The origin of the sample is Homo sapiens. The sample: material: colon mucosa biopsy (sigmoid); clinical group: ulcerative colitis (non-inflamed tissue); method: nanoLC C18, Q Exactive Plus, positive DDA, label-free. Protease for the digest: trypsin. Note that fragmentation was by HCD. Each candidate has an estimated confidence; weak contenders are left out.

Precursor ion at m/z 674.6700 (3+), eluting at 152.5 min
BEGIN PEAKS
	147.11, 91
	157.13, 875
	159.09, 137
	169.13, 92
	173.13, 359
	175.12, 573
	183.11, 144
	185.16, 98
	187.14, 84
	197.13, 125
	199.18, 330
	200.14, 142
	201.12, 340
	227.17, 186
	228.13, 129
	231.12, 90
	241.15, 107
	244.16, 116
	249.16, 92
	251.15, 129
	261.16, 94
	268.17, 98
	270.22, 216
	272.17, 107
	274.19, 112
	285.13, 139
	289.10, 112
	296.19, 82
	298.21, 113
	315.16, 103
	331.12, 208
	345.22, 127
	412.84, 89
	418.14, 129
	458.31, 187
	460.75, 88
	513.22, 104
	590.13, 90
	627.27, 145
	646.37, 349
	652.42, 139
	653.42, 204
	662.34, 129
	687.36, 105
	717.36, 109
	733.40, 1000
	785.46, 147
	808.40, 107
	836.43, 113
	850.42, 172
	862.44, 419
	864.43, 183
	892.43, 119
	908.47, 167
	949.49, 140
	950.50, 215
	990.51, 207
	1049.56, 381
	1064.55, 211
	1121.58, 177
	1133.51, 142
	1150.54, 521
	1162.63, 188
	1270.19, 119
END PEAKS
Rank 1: ISGADINSIC(+57.02)QESGMLAVR at M+1
P(correct): 0.85
Other possibilities: something unlisted, probability 0.15
Modified residues: carbamidomethylation on C10
Chemical formula: C82H141N25O30S2
Calculated mass: 2019.9718 Da
Cleavages seen: 10 of 18
Protein: 26S proteasome regulatory subunit 6B (PSMC4, P43686)
Measured neutral mass: 2020.988 Da (M+1 peak)
Order taken from the database: I1-S2, G3-I9, G14-M15
Annotation:
BEGIN PEAKS
	147.11, 91 (?)
	157.13, 875 (?)
	159.09, 137 (?)
	169.13, 92 (?)
	173.13, 359 (a_2+)
	175.12, 573 (y_1+)
	183.11, 144 (b_2-H2O+)
	185.16, 98 (?)
	187.14, 84 (?)
	197.13, 125 (?)
	199.18, 330 (?)
	200.14, 142 (?)
	201.12, 340 (b_2+)
	227.17, 186 (?)
	228.13, 129 (?)
	231.12, 90 (?)
	241.15, 107 (?)
	244.16, 116 (?)
	249.16, 92 (?)
	251.15, 129 (?)
	261.16, 94 (?)
	268.17, 98 (?)
	270.22, 216 (?)
	272.17, 107 (?)
	274.19, 112 (y_2+)
	285.13, 139 (?)
	289.10, 112 (?)
	296.19, 82 (?)
	298.21, 113 (?)
	315.16, 103 (int. INS)
	331.12, 208 (int. SGAD)
	345.22, 127 (y_3+)
	412.84, 89 (?)
	418.14, 129 (int. C(+57.02)QE)
	458.31, 187 (y_4+)
	460.75, 88 (?)
	513.22, 104 (?)
	590.13, 90 (?)
	627.27, 145 (?)
	646.37, 349 (y_6+)
	652.42, 139 (?)
	653.42, 204 (?)
	662.34, 129 (?)
	687.36, 105 (?)
	717.36, 109 (?)
	733.40, 1000 (y_7+)
	785.46, 147 (?)
	808.40, 107 (?)
	836.43, 113 (?)
	850.42, 172 (?)
	862.44, 419 (y_8+)
	864.43, 183 (?)
	892.43, 119 (?)
	908.47, 167 (?)
	949.49, 140 (?)
	950.50, 215 (?)
	990.51, 207 (y_9+)
	1049.56, 381 (?)
	1064.55, 211 (?)
	1121.58, 177 (?)
	1133.51, 142 (y_10-NH3+)
	1150.54, 521 (y_10+)
	1162.63, 188 (?)
	1270.19, 119 (?)
END PEAKS